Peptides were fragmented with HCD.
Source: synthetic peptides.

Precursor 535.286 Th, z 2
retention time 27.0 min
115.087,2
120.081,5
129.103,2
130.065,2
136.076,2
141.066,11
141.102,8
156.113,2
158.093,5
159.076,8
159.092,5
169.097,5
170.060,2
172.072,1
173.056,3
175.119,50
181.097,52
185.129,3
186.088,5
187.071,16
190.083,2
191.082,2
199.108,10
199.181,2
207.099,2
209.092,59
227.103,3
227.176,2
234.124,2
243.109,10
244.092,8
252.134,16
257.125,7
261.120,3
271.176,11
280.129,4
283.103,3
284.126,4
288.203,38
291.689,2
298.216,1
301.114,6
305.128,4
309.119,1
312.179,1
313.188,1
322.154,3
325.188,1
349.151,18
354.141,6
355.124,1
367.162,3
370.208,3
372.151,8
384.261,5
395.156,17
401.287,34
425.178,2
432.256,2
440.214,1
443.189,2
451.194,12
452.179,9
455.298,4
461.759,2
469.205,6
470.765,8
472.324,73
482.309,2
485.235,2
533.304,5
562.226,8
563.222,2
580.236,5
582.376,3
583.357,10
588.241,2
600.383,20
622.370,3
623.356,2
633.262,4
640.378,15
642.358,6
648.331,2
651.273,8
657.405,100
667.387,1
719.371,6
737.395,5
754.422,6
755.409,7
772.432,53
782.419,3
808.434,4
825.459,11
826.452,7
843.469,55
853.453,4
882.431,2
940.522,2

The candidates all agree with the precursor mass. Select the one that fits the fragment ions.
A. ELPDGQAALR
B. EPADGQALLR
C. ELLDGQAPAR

B, which is EPADGQALLR.

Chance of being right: 99%
Peaks accounted for: 141.102 (internal-PA-CO), 158.093 (y1-NH3), 159.076 (internal-AD-CO), 169.097 (internal-PA), 173.056 (internal-DG), 175.119 (y1), 185.129 (internal-AL), 186.088 (internal-GQ), 187.071 (internal-AD), 199.108 (a2), 199.181 (internal-LL-CO), 209.092 (b2-H2O), 227.103 (b2), 227.176 (internal-LL), 244.092 (internal-ADG), 257.125 (internal-GQA), 271.176 (y2-NH3), 280.129 (b3-H2O), 284.126 (internal-PAD), 288.203 (y2), 301.114 (internal-DGQ), 313.188 (internal-QAL), 370.208 (internal-GQAL), 372.151 (internal-ADGQ), 384.261 (y3-NH3), 395.156 (b4-H2O), 401.287 (y3), 452.179 (b5-H2O), 455.298 (y4-NH3), 461.759 (y9-H2O++), 469.205 (internal-PADGQ), 470.765 (y9++), 472.324 (y4), 580.236 (b6-H2O), 583.357 (y5-NH3), 600.383 (y5), 640.378 (y6-NH3), 651.273 (b7-H2O), 657.405 (y6), 754.422 (y7-H2O), 755.409 (y7-NH3), 772.432 (y7), 825.459 (y8-H2O), 843.469 (y8), 940.522 (y9)